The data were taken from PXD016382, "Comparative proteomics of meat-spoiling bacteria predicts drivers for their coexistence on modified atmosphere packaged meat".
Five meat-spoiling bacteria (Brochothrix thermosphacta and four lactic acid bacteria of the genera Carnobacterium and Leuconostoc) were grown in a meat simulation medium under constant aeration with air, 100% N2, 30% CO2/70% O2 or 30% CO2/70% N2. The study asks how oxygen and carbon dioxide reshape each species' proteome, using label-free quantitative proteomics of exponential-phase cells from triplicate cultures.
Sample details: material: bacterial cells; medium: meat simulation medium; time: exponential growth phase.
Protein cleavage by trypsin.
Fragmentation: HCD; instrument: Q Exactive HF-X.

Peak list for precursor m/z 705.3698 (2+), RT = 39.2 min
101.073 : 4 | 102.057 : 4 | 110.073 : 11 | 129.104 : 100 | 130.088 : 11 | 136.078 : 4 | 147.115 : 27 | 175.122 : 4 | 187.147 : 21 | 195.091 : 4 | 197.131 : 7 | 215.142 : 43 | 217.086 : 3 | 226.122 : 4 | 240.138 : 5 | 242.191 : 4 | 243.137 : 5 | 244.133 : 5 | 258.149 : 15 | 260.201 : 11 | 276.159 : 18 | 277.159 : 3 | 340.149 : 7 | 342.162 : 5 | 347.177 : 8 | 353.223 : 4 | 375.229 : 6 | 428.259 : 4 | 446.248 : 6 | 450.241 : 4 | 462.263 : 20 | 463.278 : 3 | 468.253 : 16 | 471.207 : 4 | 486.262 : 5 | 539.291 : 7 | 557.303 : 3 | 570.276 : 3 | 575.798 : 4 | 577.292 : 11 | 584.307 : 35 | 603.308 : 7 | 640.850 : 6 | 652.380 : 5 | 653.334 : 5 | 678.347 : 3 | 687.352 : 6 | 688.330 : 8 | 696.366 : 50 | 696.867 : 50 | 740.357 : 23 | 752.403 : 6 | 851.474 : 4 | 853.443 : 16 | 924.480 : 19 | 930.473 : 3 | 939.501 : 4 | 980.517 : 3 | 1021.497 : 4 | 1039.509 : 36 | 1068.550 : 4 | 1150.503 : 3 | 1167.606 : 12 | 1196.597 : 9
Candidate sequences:
1) EIKDALYDSVEK (confidence 99%)
PTMs: none | Formula: C62H100N14O23 | Theoretical neutral mass: 1408.7086 Da | Precursor error: +11.7 ppm | Cleavages seen: 11 of 11 | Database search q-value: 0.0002 | Taxon: Carnobacterium divergens
Peak assignments: 129.10 (y1-18); 696.87 (p-18^2 isotope); 696.37 (p-18^2); 215.14 (a2); 1039.51 (y9); 584.31 (y10^2); 147.12 (y1); 740.36 (y6); 462.26 (y4); 924.48 (y8); 276.16 (y2); 853.44 (y7); 468.25 (b4-18); 258.15 (y2-18); 1167.61 (y10); 577.29 (y5); 130.09 (y1-17); 539.29 (b5-18); 375.23 (y3); 640.85 (y11^2); 244.13 (int KD); 486.26 (b4); 243.14 (b2); 652.38 (b6-18); 428.26 (int IKDA); 242.19 (int IK); 1021.50 (y9-18); 575.80 (y10-17^2); 102.06 (a1); 136.08 (imm Y); 353.22 (b3-18); 930.47 (b8-18); 557.30 (b5); 277.16 (int LY)